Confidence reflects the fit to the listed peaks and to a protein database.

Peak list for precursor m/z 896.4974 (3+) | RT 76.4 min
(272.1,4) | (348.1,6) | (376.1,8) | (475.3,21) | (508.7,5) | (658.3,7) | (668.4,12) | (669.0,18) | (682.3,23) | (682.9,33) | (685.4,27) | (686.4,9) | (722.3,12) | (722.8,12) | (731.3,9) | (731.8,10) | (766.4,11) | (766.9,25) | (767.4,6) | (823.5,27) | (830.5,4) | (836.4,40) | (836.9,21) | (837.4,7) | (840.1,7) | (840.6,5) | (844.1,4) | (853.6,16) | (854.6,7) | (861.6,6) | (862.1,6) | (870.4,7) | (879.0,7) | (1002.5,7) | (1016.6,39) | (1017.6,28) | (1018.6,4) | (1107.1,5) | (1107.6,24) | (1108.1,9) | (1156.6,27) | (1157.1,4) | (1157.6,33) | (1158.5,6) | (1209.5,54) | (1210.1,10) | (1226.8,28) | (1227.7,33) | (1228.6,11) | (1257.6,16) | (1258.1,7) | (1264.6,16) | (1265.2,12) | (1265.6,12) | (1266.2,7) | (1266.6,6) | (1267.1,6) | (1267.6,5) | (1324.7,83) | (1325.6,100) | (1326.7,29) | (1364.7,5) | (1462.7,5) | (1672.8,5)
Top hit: (tmtpro)-AVPLPAYPLHPAPSAATAPSLADR
Reliability: secure
Could also be: none in contention
Modifications: a TMTpro tag on the N-terminus; Precursor error: -2.4 ppm; Share of listed intensity explained: 47%; Precursor neutral mass: 2686.470 Da; Order not fixed by the main ion series: P3-L4, P5-A6, P8-L9, P13-A16, T17-A18, P19-S20, L21-D23
Peak assignments: 1324.7 (y14), 836.4 (y17 2+), 1016.6 (b7), 1227.7 (y13), 1226.8 (b9), 1017.6 (b7 iso1), 685.4 (b4), 1156.6 (y12), 766.9 (b12 2+), 682.3 (b10 2+), 475.3 (b2), 1257.6 (b23 2+), 853.6 (b6), 722.3 (y15-H2O 2+), 1228.6 (y13 iso1), 731.8 (y15 2+), 1108.1 (b20 2+), 686.4 (b4 iso1), 376.1 (b1), 854.6 (b6 iso1), 658.3 (y6), 1107.1 (y22 2+), 830.5 (y8), 272.1 (y2-H2O)

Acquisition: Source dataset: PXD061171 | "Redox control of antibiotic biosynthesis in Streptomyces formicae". The sample was sourced from Streptomyces formicae. The sample: material: whole-cell biomass; medium: SFM agar; time: 5 days growth. Peptides were generated by digestion with trypsin. MS/MS on Orbitrap Eclipse, fragmentation by CID. Fragment masses are of low resolution, good to about 0.5 m/z.